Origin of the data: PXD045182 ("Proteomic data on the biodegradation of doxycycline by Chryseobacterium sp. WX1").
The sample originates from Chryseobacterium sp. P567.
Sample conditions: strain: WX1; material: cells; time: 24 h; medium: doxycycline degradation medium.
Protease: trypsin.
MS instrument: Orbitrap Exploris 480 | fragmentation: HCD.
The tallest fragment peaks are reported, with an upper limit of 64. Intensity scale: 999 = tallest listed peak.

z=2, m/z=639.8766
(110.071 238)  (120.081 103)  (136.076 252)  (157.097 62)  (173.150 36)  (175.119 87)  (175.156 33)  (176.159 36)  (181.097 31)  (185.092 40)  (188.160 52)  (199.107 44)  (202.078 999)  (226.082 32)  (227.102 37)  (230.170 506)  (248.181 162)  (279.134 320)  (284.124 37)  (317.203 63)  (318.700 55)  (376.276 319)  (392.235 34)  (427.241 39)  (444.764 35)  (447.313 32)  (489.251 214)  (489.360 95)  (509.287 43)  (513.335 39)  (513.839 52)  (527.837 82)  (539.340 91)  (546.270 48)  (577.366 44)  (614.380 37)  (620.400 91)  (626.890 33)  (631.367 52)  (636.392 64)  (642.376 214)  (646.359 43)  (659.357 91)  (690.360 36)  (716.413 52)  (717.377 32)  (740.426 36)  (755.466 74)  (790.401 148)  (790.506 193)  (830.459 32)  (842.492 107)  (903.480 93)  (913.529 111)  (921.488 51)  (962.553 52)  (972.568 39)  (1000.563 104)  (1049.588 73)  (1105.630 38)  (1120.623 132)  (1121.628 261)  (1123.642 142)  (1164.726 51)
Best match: (tmt)-SGDGLMLK(tmt)
Probability: 99%
Modified residues: a TMT 6/10/11-plex tag on the N-terminus and a TMT 6/10/11-plex tag on K8; Elemental formula: C50[13C]8H101N11[15N]2O16S; Theoretical neutral mass: 1277.7419 Da; Precursor error: -2.5 ppm; Neutral mass: 1277.739 Da; Cleavage: one end was not made by the enzyme; Order not fixed by the main ion series: G2-D3
Explained peaks: tag ion at 230.170, b1 at 317.203, y1 at 376.276, b3 at 489.251, y2 at 489.360, b4 at 546.270, y3 at 620.400, parent-NH3^2 at 631.367, b5 at 659.357, b6 at 790.401, y5 at 790.506, b7 at 903.480, y7 at 962.553